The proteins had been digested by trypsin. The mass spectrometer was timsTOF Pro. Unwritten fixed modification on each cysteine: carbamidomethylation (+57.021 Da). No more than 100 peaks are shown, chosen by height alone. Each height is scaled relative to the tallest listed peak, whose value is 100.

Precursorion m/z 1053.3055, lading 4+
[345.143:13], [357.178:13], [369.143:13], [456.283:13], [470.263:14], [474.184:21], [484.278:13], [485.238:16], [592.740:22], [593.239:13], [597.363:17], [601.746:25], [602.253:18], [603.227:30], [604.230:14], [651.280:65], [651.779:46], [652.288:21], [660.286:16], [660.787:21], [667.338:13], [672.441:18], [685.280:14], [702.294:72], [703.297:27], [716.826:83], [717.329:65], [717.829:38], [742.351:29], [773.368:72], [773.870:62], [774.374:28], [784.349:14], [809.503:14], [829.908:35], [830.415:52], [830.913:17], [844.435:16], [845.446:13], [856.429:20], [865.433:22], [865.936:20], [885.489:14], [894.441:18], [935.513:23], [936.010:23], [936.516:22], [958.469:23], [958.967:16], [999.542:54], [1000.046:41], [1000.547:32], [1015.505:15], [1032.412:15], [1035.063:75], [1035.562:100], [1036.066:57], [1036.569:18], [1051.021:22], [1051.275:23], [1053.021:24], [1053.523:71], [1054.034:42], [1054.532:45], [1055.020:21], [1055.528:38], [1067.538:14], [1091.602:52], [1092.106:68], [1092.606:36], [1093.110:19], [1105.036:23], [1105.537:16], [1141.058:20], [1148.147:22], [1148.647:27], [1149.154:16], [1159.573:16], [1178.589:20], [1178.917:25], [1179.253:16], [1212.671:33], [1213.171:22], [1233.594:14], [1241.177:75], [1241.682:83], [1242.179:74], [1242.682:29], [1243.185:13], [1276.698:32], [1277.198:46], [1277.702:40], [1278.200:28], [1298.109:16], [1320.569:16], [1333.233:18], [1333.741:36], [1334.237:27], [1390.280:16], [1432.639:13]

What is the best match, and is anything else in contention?
TQDEEVGDGTTSVIILAGEILAQSEQYLRQGLHATVVIR
Chance of being right: 0.99
Competing matches: n/a

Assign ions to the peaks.
345.143: b3; 474.184: b4; 603.227: b5; 604.230: b5 13C; 702.294: b6; 703.297: b6 13C; 935.513: y16^2; 936.010: y16^2 13C; 936.516: y16^2 13C2; 999.542: y17^2; 1000.046: y17^2 13C; 1000.547: y17^2 13C2; 1032.412: b10; 1035.063: y18^2; 1035.562: y18^2 13C; 1036.066: y18^2 13C2; 1036.569: y18^2 13C3; 1091.602: y19^2; 1092.106: y19^2 13C; 1092.606: y19^2 13C2; 1093.110: y19^2 13C3; 1148.147: y20^2; 1148.647: y20^2 13C; 1149.154: y20^2 13C2; 1212.671: y21^2; 1213.171: y21^2 13C; 1241.177: y22^2; 1241.682: y22^2 13C; 1242.179: y22^2 13C2; 1242.682: y22^2 13C3; 1276.698: y23^2; 1277.198: y23^2 13C; 1277.702: y23^2 13C2; 1278.200: y23^2 13C3; 1333.233: y24^2; 1333.741: y24^2 13C; 1334.237: y24^2 13C2; 1432.639: b14

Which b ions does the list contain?
b3, b4, b5, b6, b10 and b14.

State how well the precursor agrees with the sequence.
The expected m/z is 1053.3052, making the error +0.3 ppm.